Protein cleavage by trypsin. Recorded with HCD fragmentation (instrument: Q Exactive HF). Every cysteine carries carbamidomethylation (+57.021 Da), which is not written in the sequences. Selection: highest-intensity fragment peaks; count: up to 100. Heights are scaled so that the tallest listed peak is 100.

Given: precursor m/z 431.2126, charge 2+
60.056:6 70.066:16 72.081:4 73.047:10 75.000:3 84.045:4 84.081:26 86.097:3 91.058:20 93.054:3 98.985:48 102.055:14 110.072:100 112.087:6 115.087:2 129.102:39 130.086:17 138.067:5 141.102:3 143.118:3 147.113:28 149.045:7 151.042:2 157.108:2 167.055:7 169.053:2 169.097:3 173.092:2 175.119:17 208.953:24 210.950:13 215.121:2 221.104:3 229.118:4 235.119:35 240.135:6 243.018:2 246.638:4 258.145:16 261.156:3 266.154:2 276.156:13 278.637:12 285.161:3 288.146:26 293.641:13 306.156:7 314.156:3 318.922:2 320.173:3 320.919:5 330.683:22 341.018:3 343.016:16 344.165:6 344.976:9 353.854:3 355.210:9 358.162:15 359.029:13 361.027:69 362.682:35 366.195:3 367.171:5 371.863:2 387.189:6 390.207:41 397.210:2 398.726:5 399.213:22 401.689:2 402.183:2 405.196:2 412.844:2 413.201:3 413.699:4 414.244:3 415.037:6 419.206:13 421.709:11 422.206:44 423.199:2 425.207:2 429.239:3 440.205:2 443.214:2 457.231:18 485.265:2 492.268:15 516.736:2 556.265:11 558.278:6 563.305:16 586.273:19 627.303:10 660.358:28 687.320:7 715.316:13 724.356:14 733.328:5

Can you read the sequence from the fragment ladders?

In neutral form, the 2+ precursor at m/z 431.2126 has a mass of 860.411 Da.

y-ion ladder, read starting at the C-terminus, from H2O plus a proton (19.018):
y1 175.119: +156.101 = R
y3 419.206: +244.087 = a gap that could be D + E, or M(+15.99) + P
y4 556.265: +137.059 = H
y5 627.303: +71.038 = A
y6 724.356: +97.053 = P
Going from the last y ion to the whole peptide (MH+): 137.06 = H

b ladder from the N-terminus, baseline proton = 1.007:
b2 235.119: +234.112 = a gap that could be A + Y, or F + S, or H + P
b3 306.156: +71.037 = A
b4 443.214: +137.058 = H
What remains between the final b ion and the whole peptide (MH+, less water)? 400.19 = residues not identified by this step

Reading, N- to C-terminus: HPAH<244.087>R (unresolved stretches are given as masses).

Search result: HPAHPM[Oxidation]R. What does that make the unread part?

244.087 Da is PM[Oxidation], whose residues add up to 244.088.
Calculated mass 860.408 Da; observed 860.411 Da.

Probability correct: 98%
What each peak is:
70.07	imm P
110.07	imm H
112.09	imm R-NH3
157.11	y1-H2O
175.12	y1
235.12	b2
246.64	y4-CH4SO(2+)
278.64	y4(2+)
288.15	b3-H2O
306.16	b3
314.16	y5(2+)
330.68	y6-CH4SO(2+)
355.21	y3-CH4SO
362.68	y6(2+)
399.21	parent-CH4SO(2+)
402.18	y3-NH3
419.21	y3
422.21	parent-H2O(2+)
425.21	b4-H2O
443.21	b4
492.27	y4-CH4SO
556.27	y4
563.31	y5-CH4SO
627.30	y5
660.36	y6-CH4SO
724.36	y6